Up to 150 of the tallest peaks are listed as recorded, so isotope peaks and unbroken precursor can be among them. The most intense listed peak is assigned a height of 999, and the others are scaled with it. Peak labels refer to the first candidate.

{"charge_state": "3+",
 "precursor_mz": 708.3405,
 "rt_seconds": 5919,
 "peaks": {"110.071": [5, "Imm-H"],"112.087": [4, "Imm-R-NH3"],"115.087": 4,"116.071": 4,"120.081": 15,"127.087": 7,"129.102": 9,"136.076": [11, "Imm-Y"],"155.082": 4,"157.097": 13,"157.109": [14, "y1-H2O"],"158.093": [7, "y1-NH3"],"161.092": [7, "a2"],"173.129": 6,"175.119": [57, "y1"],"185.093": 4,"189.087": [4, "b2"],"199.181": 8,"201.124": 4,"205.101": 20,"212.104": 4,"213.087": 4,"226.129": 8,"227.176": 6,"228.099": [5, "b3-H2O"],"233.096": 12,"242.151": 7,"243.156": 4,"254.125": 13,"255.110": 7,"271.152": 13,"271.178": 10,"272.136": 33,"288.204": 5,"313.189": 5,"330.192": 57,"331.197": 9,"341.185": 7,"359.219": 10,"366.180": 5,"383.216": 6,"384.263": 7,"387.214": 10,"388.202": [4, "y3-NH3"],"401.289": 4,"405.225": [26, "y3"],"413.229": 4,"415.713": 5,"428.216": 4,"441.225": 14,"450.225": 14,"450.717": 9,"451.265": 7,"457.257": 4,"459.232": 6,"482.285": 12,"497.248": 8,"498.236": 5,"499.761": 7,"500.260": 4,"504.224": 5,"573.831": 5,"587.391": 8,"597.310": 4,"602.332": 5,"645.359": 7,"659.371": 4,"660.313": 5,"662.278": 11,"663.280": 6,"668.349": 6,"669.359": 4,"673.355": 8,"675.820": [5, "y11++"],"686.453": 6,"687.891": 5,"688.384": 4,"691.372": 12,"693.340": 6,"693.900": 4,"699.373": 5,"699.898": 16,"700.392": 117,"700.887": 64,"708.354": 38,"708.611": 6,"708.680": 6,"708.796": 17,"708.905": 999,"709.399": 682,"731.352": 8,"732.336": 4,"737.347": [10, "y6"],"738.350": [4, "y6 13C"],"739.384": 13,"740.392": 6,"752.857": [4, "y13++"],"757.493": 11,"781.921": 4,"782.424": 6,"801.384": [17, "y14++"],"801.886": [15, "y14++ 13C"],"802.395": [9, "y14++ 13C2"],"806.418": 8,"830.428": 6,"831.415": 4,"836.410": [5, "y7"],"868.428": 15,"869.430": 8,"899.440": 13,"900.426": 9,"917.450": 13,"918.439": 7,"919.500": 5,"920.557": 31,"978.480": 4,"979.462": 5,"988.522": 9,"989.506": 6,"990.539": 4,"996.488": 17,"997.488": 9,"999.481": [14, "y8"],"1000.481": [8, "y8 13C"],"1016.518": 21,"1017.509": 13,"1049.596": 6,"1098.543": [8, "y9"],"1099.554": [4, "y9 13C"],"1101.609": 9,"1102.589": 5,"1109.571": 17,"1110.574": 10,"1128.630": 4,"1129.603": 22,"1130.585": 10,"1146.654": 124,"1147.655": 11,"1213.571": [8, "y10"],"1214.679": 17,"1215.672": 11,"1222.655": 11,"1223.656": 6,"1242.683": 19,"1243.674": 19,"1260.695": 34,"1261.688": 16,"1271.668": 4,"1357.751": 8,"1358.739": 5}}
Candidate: TSGYLPGPHDVYVSMNMVR
Assignment confidence: good, 90%
Mods: none
Chemical formula: C93H143N25O28S2
Monoisotopic mass: 2121.9976 Da
Precursor error: +1.0 ppm
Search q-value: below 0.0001
Taxon: Mycobacterium tuberculosis
Measured neutral mass: 2122.000 Da

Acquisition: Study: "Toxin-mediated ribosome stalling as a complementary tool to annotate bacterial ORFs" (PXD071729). This sample is of Mycobacterium tuberculosis H37Rv origin. Digestion: trypsin. Instrument = Orbitrap Eclipse.